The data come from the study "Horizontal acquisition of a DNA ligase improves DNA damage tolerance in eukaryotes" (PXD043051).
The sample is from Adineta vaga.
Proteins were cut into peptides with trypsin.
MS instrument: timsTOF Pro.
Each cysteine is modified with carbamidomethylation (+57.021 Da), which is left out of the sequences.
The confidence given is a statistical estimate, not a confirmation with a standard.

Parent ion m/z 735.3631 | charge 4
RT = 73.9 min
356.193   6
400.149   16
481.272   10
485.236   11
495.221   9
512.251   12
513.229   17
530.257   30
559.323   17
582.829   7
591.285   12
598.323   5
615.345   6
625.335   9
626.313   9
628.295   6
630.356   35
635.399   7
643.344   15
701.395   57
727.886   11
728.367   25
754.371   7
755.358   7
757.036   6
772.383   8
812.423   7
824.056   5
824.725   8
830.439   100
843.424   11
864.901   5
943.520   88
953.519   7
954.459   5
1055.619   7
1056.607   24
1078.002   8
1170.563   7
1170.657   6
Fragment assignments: 954.459 (y8); 1078.002 (y18 2+); 824.056 (y21 3+); 356.193 (b3)
Assignment: LQNIMAIANELKTEDYHDYSTIEAR, 0.60 / anything else, 0.40